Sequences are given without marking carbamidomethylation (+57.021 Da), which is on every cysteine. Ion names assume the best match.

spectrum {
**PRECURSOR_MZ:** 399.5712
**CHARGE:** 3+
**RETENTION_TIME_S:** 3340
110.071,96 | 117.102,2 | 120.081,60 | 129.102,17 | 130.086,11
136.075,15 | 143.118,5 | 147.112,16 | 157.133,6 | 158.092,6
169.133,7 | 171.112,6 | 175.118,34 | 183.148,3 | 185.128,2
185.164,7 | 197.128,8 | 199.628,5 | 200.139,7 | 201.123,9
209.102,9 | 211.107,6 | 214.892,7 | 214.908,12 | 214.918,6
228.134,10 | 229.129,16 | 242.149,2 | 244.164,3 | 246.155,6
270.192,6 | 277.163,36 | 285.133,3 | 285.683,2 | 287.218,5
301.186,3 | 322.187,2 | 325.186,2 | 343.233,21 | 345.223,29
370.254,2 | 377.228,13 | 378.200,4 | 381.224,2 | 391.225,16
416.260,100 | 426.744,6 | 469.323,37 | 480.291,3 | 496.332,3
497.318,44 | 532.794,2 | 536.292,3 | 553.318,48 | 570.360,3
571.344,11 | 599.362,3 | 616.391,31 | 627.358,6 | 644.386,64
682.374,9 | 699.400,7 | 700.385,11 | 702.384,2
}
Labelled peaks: [(175.118, "y1 +R"), (246.155, "y2 +A"), (345.223, "y3 +V"), (416.260, "y4 +A"), (553.318, "y5 +H"), (277.163, "y5^2"), (700.385, "y6 +F"), (270.192, "b2 +RL"), (199.628, "b3^2 +Q"), (497.318, "b4 +V"), (644.386, "b5 +F"), (391.225, "b6^2 +H"), (426.744, "b7^2 +A"), (158.092, "y1-17"), (229.129, "y2-17"), (536.292, "y5-17"), (381.224, "b3-17"), (480.291, "b4-17"), (627.358, "b5-17"), (370.254, "a3"), (469.323, "a4"), (616.391, "a5"), (143.118, "AV-28 internal"), (171.112, "AV internal"), (200.139, "QV-28 internal"), (209.102, "HA internal"), (228.134, "QV internal"), (242.149, "LQ internal"), (285.133, "FH internal"), (110.071, "immonium H"), (120.081, "immonium F")]
Potential peptides: {"RLQVFHAVAR": "99%"}
Modified residues: none
Formula: C54H89N19O12
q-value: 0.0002
Precursor neutral mass: 1195.692 Da
Order taken from the database: R1-L2

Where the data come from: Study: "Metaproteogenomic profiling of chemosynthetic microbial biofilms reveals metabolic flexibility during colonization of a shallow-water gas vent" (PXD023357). Cleaved with trypsin.